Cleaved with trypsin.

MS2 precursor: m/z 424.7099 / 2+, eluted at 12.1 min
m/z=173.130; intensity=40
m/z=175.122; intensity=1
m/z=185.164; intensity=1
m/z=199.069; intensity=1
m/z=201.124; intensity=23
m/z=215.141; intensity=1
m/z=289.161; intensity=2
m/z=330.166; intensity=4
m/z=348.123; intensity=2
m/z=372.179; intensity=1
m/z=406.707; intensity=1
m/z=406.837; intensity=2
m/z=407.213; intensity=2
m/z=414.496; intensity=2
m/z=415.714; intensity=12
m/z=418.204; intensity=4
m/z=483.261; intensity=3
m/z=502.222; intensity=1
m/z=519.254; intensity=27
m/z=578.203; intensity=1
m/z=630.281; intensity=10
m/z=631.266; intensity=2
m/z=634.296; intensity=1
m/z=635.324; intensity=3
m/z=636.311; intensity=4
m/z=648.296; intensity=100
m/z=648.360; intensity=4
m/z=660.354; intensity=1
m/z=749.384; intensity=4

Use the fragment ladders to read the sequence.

Precursor m/z 424.7099 at 2+ works out to 847.405 Da neutral mass.

The y series goes from the C-terminus, and its starting value is water plus a proton (19.018):
y1 175.122: +156.104 = R
y2 289.161: +114.039 = N
y3 418.204: +129.043 = E
y4 519.254: +101.050 = T
y5 648.296: +129.042 = E
From: last y ion; to: whole peptide (MH+); difference: 200.12 = a gap, perhaps L/I + S, or T + V

b-ion ladder, read starting at the N-terminus, from a single proton (1.007):
b2 201.124: +200.117 = a gap, perhaps L/I + S, or T + V
b3 330.166: +129.042 = E

That gives [200.117 Da]ETENR; these steps do not settle the rest.

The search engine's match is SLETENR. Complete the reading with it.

SL accounts for the 200.117 gap (calc. 200.116).
Whole peptide: calculated 847.404 Da, measured 847.405.

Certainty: 99%
Fragment annotation:
* 173.130 = a2
* 175.122 = y1
* 201.124 = b2
* 289.161 = y2
* 330.166 = b3
* 418.204 = y3
* 502.222 = y4-NH3
* 519.254 = y4
* 630.281 = y5-H2O
* 631.266 = y5-NH3
* 648.296 = y5